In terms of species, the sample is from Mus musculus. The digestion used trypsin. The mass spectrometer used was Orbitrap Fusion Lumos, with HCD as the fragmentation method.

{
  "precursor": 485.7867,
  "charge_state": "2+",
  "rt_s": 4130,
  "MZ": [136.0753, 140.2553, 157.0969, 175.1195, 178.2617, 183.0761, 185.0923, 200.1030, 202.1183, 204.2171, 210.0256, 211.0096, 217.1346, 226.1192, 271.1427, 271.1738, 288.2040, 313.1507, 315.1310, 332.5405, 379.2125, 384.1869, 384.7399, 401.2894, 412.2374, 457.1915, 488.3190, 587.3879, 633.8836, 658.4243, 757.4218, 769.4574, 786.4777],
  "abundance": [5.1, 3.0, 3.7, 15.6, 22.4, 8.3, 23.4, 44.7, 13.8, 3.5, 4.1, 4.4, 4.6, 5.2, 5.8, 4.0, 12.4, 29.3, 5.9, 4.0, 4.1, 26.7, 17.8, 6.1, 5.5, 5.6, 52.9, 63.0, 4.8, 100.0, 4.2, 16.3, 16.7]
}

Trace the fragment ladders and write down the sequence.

Neutral precursor mass: 969.559 Da, from m/z 485.7867 at charge 2+.

Series: y; read from: C-terminus; start: water plus a proton (19.018):
y1 175.1195: +156.1017 = R
y2 288.2040: +113.0845 = L/I
y3 401.2894: +113.0854 = L/I
y4 488.3190: +87.0296 = S
y5 587.3879: +99.0689 = V
y6 658.4243: +71.0364 = A
y7 786.4777: +128.0534 = Q
From the end of the y ladder to the whole peptide (MH+): 184.09 = a gap (could be P + S, in either order)

Stepping through the b ions from the N-terminus, beginning from a proton (1.007):
b2 185.0923: +184.0850 = a gap (could be P + S, in either order)
b3 313.1507: +128.0584 = Q
b4 384.1869: +71.0362 = A

Sequence with mass gaps: [gap 184.0850]QAVSLLR. Mass does not tell L from I, so L stands for either.

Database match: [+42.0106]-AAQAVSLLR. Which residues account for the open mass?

184.0850 = [+42.0106]-AA (calculated 184.085)
Total: 969.561 Da calculated, 969.559 Da from the precursor.

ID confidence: confident
Interpreted peaks: 157.0969 -> a2, 175.1195 -> y1, 185.0923 -> b2, 200.1030 -> int(AQ), 271.1427 -> int(AQA), 271.1738 -> y2-NH3, 288.2040 -> y2, 313.1507 -> b3, 384.1869 -> b4, 384.7399 -> y7-H2O++, 401.2894 -> y3, 488.3190 -> y4, 587.3879 -> y5, 658.4243 -> y6, 769.4574 -> y7-NH3, 786.4777 -> y7